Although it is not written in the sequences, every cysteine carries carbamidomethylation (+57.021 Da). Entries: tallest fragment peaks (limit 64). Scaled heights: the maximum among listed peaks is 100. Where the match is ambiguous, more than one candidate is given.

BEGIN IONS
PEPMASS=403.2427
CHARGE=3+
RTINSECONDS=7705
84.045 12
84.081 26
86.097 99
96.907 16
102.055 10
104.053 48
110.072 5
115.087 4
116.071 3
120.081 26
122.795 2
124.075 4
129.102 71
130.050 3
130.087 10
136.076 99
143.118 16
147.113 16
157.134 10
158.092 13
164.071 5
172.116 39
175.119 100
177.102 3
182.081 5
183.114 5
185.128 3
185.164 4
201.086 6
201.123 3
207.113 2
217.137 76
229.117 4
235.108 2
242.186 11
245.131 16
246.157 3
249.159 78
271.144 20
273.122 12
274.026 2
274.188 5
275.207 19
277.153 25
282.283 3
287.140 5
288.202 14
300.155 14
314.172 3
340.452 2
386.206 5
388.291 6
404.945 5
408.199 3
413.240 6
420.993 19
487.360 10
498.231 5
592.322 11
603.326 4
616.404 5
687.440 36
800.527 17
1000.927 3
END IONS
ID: MLYLAEVLKK (99%)
Modifications: none | Elemental formula: C57H98N12O14S | Precursor error: +1.4 ppm | Explained intensity: 67% | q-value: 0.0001
Peak annotations:
imm E-18: 84.045
imm K-17: 84.081
imm L/I: 86.097
imm E: 102.055
imm M: 104.053
y1-18: 129.102
y1-17: 130.087
imm Y: 136.076
y1: 147.113
internal-LA-28: 157.134
internal-LA: 185.128
internal-AE: 201.086
internal-EV-28: 201.123
a2: 217.137
internal-EV: 229.117
internal-LK: 242.186
b2: 245.131
internal-LY-28: 249.159
y2: 275.207
internal-LY: 277.153
internal-AEV: 300.155
internal-LAE: 314.172
y3: 388.291
b3: 408.199
internal-LAEV: 413.240
y4: 487.360
b5: 592.322
y5: 616.404
y6: 687.440
y7: 800.527

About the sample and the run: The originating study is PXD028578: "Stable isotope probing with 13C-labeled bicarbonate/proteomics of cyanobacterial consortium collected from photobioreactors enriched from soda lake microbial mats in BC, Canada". Cell pellets lysed in SDT buffer with bead beating and heating; FASP tryptic digestion; nanoLC on 50 cm PepMap C18 column, 260 min gradient, Q Exactive Plus Orbitrap; 13C/12C of peptides by Calis-p. The sample: organism: cyanobacterial consortium (Candidatus Phormidium alkaliphilum with heterotrophic bacteria); material: cell pellet; treatment: 13C-bicarbonate (2% 13C); setting: stirred photobioreactor, 16:8 h light:dark. enzyme=trypsin. Fragmentation | HCD.